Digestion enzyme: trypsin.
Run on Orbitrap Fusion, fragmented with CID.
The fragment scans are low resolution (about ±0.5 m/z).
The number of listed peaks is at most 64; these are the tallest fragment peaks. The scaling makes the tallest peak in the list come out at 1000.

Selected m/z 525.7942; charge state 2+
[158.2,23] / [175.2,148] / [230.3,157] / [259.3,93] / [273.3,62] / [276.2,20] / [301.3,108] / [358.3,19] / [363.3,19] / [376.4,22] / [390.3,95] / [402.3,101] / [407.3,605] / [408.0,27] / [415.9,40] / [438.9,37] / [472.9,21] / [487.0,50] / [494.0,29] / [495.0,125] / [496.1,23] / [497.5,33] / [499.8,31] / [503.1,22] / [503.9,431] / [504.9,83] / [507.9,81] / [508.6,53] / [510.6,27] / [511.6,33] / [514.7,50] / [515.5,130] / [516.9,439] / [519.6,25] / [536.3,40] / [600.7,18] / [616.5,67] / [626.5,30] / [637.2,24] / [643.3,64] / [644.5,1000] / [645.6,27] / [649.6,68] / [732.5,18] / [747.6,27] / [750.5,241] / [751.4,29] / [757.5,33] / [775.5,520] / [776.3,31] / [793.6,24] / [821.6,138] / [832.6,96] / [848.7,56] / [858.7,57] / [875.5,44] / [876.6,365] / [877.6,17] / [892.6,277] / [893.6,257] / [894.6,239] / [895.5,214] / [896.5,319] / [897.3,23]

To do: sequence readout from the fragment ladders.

The precursor has m/z 525.7942 and charge 2+, which gives a neutral mass of 1049.574 Da.

From a start of water plus a proton (19.018), the y ions read from the C-terminal end:
y1 175.2: +156.2 = R
y2 276.2: +101.0 = T
y3 407.3: +131.1 = M
y4 536.3: +129.0 = E
y5 649.6: +113.3 = L/I
y6 750.5: +100.9 = T
Between the last y ion and the whole peptide (MH+): 300.1 = A with the terminal +229.16

The b series goes from the N-terminus, and its starting value is a proton (1.007):
b1 301.3: +300.3 = A with the terminal +229.16
b2 402.3: +101.0 = T
b3 515.5: +113.2 = L/I
b4 644.5: +129.0 = E
b5 775.5: +131.0 = M
b6 876.6: +101.1 = T
Whole peptide (MH+, less water) minus the last b ion: 156.0 = R

The peptide comes out as (tmt)-ATIEMTR, calculated mass 1049.574 Da. The masses do not tell L from I, so that choice is not read from the ladders.

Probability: 99%
Fragment assignments:
- y1-17, 158.2
- y1, 175.2
- y2-17, 259.3
- a1, 273.3
- y2, 276.2
- b1, 301.3
- y3-17, 390.3
- b2, 402.3
- y3, 407.3
- b3-18, 497.5
- b3, 515.5
- prec-18^2, 516.9
- y4, 536.3
- a4, 616.5
- b4-18, 626.5
- b4, 644.5
- b4 isotope, 645.6
- y5, 649.6
- y6-18, 732.5
- y6, 750.5
- y6 isotope, 751.4
- b5-18, 757.5
- b5, 775.5
- b6, 876.6
- b6 isotope, 877.6